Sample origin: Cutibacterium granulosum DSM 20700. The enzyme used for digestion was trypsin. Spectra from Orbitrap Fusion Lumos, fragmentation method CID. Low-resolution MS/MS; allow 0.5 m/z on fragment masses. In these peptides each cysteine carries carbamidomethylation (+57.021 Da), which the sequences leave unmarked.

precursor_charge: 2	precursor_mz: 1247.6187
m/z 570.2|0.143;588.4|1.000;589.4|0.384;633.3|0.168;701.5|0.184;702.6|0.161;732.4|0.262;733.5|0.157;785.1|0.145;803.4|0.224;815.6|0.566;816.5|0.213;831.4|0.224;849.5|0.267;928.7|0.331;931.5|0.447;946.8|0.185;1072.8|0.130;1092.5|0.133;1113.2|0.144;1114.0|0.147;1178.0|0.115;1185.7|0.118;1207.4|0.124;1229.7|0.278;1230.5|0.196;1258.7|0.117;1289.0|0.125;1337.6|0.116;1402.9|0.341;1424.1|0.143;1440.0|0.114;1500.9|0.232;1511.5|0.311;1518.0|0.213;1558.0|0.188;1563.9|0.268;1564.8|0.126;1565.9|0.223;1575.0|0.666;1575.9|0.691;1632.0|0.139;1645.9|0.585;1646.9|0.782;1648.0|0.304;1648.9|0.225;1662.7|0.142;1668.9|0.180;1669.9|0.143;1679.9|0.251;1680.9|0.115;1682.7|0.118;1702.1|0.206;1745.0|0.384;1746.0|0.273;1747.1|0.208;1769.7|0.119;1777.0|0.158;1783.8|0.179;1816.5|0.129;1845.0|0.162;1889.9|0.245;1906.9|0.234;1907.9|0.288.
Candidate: ETGAEYVVAGDNSCLLNIGGVLSR (90%)
Mods: only the fixed ones
Elemental formula: C105H172N30O38S
Share of listed intensity explained: 50%
Backbone bonds with an ion: 9 of 23
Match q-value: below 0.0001
Order not shown by the fragments: E1-V7, N12-L15, G19-R24
Assigned peaks: [(588.4, "y6"), (1575.9, "y15 iso1"), (1575.0, "y15"), (1645.9, "y16"), (815.6, "y8"), (589.4, "y6 iso1"), (1745.0, "y17"), (1402.9, "y13"), (928.7, "y9"), (1907.9, "b18 iso1"), (1746.0, "y17 iso1"), (849.5, "b8"), (732.4, "b7-H2O"), (1679.9, "b16"), (1889.9, "b18-NH3"), (1906.9, "b18"), (1518.0, "y14"), (816.5, "y8 iso1"), (701.5, "y7"), (633.3, "b6-H2O"), (733.5, "b7-H2O iso1"), (1092.5, "b11"), (1680.9, "b16 iso1")]